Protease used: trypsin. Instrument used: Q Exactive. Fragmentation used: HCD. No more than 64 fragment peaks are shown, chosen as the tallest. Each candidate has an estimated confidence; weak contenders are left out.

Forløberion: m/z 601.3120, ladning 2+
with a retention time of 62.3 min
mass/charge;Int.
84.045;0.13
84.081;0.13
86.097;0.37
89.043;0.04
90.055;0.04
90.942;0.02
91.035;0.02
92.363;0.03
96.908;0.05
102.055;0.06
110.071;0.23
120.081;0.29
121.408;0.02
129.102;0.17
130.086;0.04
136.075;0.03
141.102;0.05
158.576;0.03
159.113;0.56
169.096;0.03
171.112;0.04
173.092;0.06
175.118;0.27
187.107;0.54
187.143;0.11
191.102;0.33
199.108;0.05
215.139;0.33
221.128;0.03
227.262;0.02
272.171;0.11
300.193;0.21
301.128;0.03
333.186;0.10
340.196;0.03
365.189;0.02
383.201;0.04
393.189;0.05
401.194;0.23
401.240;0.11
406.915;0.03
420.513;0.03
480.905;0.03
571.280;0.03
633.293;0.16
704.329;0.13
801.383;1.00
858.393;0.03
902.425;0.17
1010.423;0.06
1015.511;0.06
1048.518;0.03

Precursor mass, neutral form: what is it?
In daltons, 1200.609, from (m/z − 1.00728) × 2.

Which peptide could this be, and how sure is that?
SVLTPAGQDSAR
Match confidence: confident

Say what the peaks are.
m/z 84.045: Q-17 immonium
m/z 86.097: L/I immonium
m/z 159.113: a2
m/z 169.096: b2-18
m/z 171.112: internal TP-28
m/z 175.118: y1
m/z 187.107: b2
m/z 187.143: internal LT-28
m/z 199.108: internal TP
m/z 215.139: internal LT
m/z 300.193: b3
m/z 333.186: y3
m/z 401.194: y8^2
m/z 401.240: b4
m/z 633.293: y6
m/z 704.329: y7
m/z 801.383: y8
m/z 902.425: y9
m/z 1015.511: y10

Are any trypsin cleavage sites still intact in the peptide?
None were missed.

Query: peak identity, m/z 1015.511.
mz=1015.511; ion=y10; description=the last 10 residues (LTPAGQDSAR), charge 1+

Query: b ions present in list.
b2, b3 and b4.

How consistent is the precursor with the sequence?
Error in ppm: -0.3 (calculated m/z 601.3122).